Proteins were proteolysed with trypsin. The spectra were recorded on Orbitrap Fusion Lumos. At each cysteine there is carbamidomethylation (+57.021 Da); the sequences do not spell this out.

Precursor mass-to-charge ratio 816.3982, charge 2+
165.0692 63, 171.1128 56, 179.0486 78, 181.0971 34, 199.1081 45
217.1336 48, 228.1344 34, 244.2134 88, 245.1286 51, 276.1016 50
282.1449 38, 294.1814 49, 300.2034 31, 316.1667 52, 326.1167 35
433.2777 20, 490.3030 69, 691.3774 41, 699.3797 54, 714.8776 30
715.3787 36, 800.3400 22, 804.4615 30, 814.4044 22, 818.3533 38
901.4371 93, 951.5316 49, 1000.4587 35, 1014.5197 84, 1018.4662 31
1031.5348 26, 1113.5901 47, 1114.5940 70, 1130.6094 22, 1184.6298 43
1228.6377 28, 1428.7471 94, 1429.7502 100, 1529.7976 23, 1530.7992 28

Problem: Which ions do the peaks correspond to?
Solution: 294.1814 (y2); 490.3030 (y4); 691.3774 (y6); 804.4615 (y7); 951.5316 (y8); 1114.5940 (y9); 1228.6377 (y10); 276.1016 (b2)

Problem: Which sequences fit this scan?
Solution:
1. M[Oxidation]QQNYFLSNPVFK (confidence 0.99)

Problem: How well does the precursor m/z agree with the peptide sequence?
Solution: The calculated m/z comes out at 816.3980, for an error of +0.3 ppm.

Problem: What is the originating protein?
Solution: Cullin, putative (EHI_118180, C4LZ01), residues 344 to 356.